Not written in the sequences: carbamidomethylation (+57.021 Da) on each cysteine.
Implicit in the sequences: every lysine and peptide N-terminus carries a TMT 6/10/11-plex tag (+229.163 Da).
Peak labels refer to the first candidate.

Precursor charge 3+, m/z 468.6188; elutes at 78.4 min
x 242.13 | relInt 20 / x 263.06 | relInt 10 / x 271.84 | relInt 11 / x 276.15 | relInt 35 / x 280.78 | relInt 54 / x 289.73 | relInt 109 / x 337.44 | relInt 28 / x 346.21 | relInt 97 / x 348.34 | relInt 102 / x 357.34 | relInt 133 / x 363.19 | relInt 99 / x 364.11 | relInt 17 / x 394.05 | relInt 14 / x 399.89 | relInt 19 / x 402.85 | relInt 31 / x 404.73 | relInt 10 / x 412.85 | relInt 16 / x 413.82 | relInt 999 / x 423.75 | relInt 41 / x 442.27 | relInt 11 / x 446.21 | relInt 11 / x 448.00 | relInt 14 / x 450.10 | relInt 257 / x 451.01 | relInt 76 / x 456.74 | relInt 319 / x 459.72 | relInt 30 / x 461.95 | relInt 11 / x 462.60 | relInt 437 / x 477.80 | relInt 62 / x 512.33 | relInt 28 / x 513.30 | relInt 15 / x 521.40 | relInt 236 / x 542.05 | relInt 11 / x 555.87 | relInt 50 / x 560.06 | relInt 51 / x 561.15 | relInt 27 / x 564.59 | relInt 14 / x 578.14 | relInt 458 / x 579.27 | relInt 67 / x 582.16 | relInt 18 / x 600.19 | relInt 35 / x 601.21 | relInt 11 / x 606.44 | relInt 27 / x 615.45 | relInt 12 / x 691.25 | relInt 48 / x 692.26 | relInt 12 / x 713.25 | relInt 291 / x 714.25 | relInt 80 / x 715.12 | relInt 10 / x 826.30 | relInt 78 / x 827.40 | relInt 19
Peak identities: y2 at 276.15, y5++ at 289.73, y6++ at 346.21, b5-H2O++ at 348.34, b5++ at 357.34, y3 at 363.19, y3 13C at 364.11, y7++ at 402.85, b6++ at 413.82, y4 at 450.10, y4 13C at 451.01, p-H2O+++ at 462.60, b7++ at 477.80, b8-H2O++ at 512.33, b8++ at 521.40, b9-H2O++ at 555.87, y5 at 578.14, y5 13C at 579.27, b4 at 600.19, b4 13C at 601.21, b10-H2O++ at 606.44, y6 at 691.25, y6 13C at 692.26, b5 at 713.25, b5 13C at 714.25, b6 at 826.30, b6 13C at 827.40
Candidate peptides:
#1 GILSLIQSSTR (near certain)
Modified residues: only the fixed ones
Mass error: -0.1 ppm
Explained intensity: 83%
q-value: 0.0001
From protein: Mitochondrial fission factor (Mff, Q6PCP5)
Species: Mus musculus
Observed mass: 1402.835 Da

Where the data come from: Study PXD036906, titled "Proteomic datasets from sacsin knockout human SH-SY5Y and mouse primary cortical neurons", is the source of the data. Sampled organism(s): Mus musculus. Digestion protease: trypsin. Fragment ions were generated by CID. Fragment m/z values are accurate only to about 0.5.